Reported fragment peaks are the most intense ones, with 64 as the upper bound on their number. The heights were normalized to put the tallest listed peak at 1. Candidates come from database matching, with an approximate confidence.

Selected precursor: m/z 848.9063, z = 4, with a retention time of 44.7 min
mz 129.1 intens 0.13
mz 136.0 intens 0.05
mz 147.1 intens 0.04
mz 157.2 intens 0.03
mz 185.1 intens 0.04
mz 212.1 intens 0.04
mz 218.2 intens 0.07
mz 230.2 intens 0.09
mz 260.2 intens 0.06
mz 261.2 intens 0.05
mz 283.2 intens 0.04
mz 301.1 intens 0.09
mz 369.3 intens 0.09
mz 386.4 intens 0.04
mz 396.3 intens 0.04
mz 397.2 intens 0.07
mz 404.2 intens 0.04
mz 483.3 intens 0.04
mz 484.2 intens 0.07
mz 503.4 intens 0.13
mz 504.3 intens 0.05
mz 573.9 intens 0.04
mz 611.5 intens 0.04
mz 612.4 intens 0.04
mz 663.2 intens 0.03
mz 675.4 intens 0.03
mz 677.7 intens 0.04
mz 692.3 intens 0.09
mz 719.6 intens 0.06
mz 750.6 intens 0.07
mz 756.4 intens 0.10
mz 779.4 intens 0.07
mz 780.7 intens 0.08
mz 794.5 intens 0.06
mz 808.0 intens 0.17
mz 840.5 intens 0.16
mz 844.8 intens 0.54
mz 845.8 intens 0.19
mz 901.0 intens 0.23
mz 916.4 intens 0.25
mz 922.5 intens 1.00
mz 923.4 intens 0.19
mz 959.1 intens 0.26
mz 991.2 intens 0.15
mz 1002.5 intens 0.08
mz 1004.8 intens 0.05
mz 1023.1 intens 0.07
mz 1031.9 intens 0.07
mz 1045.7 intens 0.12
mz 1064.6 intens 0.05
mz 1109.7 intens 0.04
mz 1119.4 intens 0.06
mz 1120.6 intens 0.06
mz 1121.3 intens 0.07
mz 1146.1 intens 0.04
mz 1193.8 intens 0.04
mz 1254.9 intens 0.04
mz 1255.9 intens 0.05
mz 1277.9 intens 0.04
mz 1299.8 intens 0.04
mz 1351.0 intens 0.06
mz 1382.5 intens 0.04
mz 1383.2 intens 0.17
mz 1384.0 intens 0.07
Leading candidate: QTAISQPASGNTFSHHSMVSM(+15.99)LGKGFGDVGEAK
Probability: 70%
Close rivals: QTAISQPASGNTFSHHSM(+15.99)VSMLGKGFGDVGEAK - 25%
Positional isomers that this scan does not fully resolve.
From protein: Ubiquitin-associated protein 2-like (UBAP2L, Q14157) | Taxon: Homo sapiens | Observed mass: 3391.596 Da
Marked peaks under the best match: [(147.1, "y1"), (218.2, "y2"), (404.2, "y4"), (503.4, "y5"), (675.4, "y7"), (1064.6, "y11"), (756.4, "y15²⁺"), (1045.7, "y20²⁺"), (922.5, "y27³⁺"), (230.2, "b2"), (301.1, "b3"), (1193.8, "b23²⁺"), (129.1, "y1-H2O"), (212.1, "b2-H2O"), (283.2, "b3-H2O"), (396.3, "b4-H2O"), (397.2, "b4-NH3"), (483.3, "b5-H2O"), (484.2, "b5-NH3"), (612.4, "b6-NH3"), (779.4, "b8-H2O"), (991.2, "b19²⁺ or b29-H2O³⁺"), (844.8, "precursor-H2O⁴⁺")]

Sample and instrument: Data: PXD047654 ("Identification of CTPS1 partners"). Sample source (organism): Homo sapiens. GFP-Trap agarose pull-down from NP-40 lysates, on-bead trypsin/LysC digestion, C18 StageTip desalting; nanoLC C18 (50 cm) 100 min gradient, Orbitrap Fusion, HCD with ion trap MS2, Sequest HT search. Sample conditions: strain: HEK293T; material: cells; extract: GFP-Trap immunoprecipitate, on-bead tryptic digest. Peptides were produced with trypsin as the protease. Fragmentation was carried out by HCD, with Orbitrap Fusion as the instrument. The fragment scans are low resolution (about ±0.5 m/z).